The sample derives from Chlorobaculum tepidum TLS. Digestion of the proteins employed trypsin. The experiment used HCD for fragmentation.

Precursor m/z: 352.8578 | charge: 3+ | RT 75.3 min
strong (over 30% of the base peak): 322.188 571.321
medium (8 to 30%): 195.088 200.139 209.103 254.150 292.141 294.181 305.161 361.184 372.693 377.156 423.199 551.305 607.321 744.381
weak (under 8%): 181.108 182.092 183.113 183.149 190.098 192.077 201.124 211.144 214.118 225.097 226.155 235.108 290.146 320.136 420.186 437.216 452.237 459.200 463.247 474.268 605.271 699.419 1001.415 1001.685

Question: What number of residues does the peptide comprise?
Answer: 9 amino acid residues.

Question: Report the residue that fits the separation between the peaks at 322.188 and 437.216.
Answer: The two peaks differ by 115.028; this matches aspartate (D), residue mass 115.027.

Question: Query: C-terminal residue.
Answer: R, arginine.

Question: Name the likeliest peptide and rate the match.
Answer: LQAHGIDFR
Confidence in the match: very high, 99%

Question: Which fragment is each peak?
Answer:
305.161  y2-NH3
322.188  y2
372.693  y6^2+
420.186  y3-NH3
423.199  int(HGID)
437.216  y3
607.321  y5
744.381  y6
Likely co-fragmented peptide: MNLKPLADR [z=3] - y2 290.146, y3 361.184, y4 474.268, y5 571.321, y6 699.419